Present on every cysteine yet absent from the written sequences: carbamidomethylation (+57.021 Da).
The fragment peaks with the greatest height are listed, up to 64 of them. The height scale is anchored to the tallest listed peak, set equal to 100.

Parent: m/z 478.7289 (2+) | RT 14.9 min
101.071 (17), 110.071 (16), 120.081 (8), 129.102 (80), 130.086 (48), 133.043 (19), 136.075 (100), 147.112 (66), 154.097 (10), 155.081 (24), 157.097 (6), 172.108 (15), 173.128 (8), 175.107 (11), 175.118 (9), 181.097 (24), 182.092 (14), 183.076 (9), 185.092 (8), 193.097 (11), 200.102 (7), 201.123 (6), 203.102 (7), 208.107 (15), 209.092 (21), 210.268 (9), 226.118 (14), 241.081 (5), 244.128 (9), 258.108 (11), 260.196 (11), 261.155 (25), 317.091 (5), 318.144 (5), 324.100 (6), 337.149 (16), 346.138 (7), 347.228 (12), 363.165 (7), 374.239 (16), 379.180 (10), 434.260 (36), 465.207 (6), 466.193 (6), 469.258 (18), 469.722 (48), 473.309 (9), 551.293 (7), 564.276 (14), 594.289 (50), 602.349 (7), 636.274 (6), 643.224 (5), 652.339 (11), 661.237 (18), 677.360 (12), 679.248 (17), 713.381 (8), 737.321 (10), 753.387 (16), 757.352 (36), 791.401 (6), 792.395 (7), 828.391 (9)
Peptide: QAYCSSIK
Probability: 0.99
Molecular formula: C40H65N11O14S | Precursor mass error: -0.1 ppm | Bond coverage: 7 of 7 | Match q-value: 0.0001 | Residues the ladder does not order: none
Identified fragments: 101.071 is a1+; 129.102 is y1-H2O+; 130.086 is y1-NH3+; 133.043 is C(cam) immonium; 136.075 is Y immonium; 147.112 is y1+; 172.108 is a2+; 173.128 is int(SI-CO); 182.092 is b2-H2O+; 183.076 is b2-NH3+; 200.102 is b2+; 201.123 is int(SI); 260.196 is y2+; 324.100 is int(YC); 346.138 is b3-NH3+; 347.228 is y3+; 363.165 is b3+; 379.180 is y6++; 434.260 is y4+; 469.722 is precursor-H2O++; 594.289 is y5+; 679.248 is b6-H2O+; 757.352 is y6+; 828.391 is y7+

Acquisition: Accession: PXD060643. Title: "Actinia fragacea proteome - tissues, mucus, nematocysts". The biological source of the sample is Actinia fragacea. Sample details: material: nematocysts; extract: SDT buffer protein extract, trypsin digest. Protease used: trypsin. The mass spectrometer was Q Exactive HF.